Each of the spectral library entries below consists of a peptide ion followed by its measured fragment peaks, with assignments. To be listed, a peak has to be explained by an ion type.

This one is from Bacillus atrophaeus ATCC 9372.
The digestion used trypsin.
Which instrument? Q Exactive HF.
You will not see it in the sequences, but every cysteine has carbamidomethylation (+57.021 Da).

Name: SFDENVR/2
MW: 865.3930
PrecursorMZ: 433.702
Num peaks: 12
72.081 44 imm(V)
84.045 24 imm(E-H2O)
87.056 65 imm(N)
88.040 65 imm(D)
120.081 252 imm(F)
175.119 110 y1
207.113 999 a2
235.106 102 b2
274.185 23 y2
388.230 76 y3
517.273 163 y4
632.301 414 y5
ID confidence: very high

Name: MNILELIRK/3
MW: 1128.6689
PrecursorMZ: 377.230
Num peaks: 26
84.081 94 imm(K-NH3)
86.097 822 imm(L/I)
102.055 69 imm(E)
104.053 999 imm(M)
147.112 71 y1
199.179 166 int. IL-CO
200.139 770 y3-NH3^2
215.139 80 int. LE-CO
227.174 96 int. IL
228.134 204 int. NI
243.133 97 int. LE
246.089 186 b2
265.194 103 y4^2
303.213 80 y2
320.711 81 y5-H2O^2
329.713 40 y5^2
359.175 60 b3
386.257 172 y6^2
416.297 211 y3
491.308 69 y8-NH3^2
499.820 97 y8^2
512.320 54 int. ELIR
529.379 349 y4
640.411 64 y5-H2O
658.424 607 y5
771.507 562 y6
ID confidence: very high

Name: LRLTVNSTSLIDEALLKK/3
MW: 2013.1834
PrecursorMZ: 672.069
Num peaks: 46
147.113 153 y1
161.092 60 int. ST-CO
171.076 92 int. ST-H2O
173.128 122 int. TV-CO
189.087 72 int. ST
199.180 288 int. LI-CO
201.123 86 int. TV
215.139 66 int. LT
227.174 117 int. LI
242.186 108 int. LK
257.196 60 y2-H2O
275.207 225 y2
316.114 155 int. DEA
349.221 72 b6^2
383.732 79 b7-H2O^2
384.226 90 b7-NH3^2
388.290 124 y3
392.736 98 b7^2
429.195 207 int. IDEA
434.255 62 b8-H2O^2
465.284 97 y8^2
477.773 263 b9-H2O^2
484.319 80 b4
501.373 95 y4
534.315 59 b10-H2O^2
534.814 64 b10-NH3^2
572.416 160 y5
583.393 237 b5
697.435 320 b6
701.458 225 y6
756.472 61 a7
766.458 142 b7-H2O
784.472 193 b7
816.481 999 y7
867.497 90 b8-H2O
868.487 79 b8-NH3
885.516 153 b8
929.565 763 y8
944.550 77 a9
954.537 407 b9-H2O
972.547 454 b9
1042.645 263 y9
1057.632 179 a10
1085.625 410 b10
1129.678 342 y10
1230.719 60 y11
ID confidence: very high

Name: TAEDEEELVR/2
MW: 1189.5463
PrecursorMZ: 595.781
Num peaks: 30
84.045 59 imm(E-H2O)
86.097 41 imm(L/I)
102.055 101 imm(E)
145.097 999 a2
155.081 45 b2-H2O
173.092 733 b2
175.119 259 y1
201.086 70 int. AE
227.065 63 int. ED-H2O
241.083 21 int. EE-H2O
245.076 52 int. ED
259.091 27 int. EE
274.186 120 y2
284.124 33 b3-H2O
302.133 40 b3
316.111 25 int. AED
372.176 21 int. EEL
387.270 165 y3
417.162 41 b4
503.160 28 int. EDEE
516.312 176 y4
586.773 34 prec-H2O^2
645.357 269 y5
756.384 41 y6-H2O
757.378 26 y6-NH3
774.397 247 y6
889.423 559 y7
1000.459 110 y8-H2O
1018.466 541 y8
1089.512 79 y9
ID confidence: very high

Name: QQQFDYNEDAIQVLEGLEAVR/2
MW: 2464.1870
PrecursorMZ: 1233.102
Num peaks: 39
175.119 269 y1
239.114 211 b2-H2O
240.097 311 b2-NH3
257.124 271 b2
274.187 104 y2
345.222 321 y3
367.174 111 b3-H2O
368.154 802 b3-NH3
385.181 134 b3
391.162 173 int. QFD
474.265 291 y4
514.239 103 b4-H2O
515.227 274 b4-NH3
629.262 330 b5-H2O
630.250 501 b5-NH3
644.373 756 y6
647.284 65 b5
773.414 578 y7
792.329 79 b6-H2O
793.312 163 b6-NH3
886.497 999 y8
985.560 504 y9
1036.392 241 b8-NH3
1096.583 181 y10-NH3
1113.624 916 y10
1151.437 100 b9-NH3
1222.478 159 b10-NH3
1224.096 707 prec-H2O^2
1226.712 526 y11
1297.753 611 y12
1412.761 526 y13
1462.628 71 b12-H2O
1541.813 298 y14
1638.831 116 y15-NH3
1655.853 704 y15
1818.909 444 y16
1933.960 382 y17
2080.996 230 y18
2209.104 99 y19
ID confidence: very high

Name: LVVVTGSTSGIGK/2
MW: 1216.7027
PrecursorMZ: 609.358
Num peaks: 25
86.097 396 imm(L/I)
129.102 182 y1-H2O
130.086 50 y1-NH3
147.112 82 y1
171.149 277 int. VV-CO
185.164 795 a2
199.143 172 int. VV
201.123 48 int. VT
204.133 98 y2
213.159 999 b2
298.213 29 int. VVV
300.190 35 y3-NH3
312.227 429 b3
317.218 43 y3
374.239 86 y4
383.302 38 a4
411.295 30 b4
461.271 86 y5
562.316 51 y6
649.349 79 y7
706.371 350 y8
789.401 48 y9-H2O
807.419 787 y9
906.488 472 y10
1005.554 450 y11
ID confidence: very high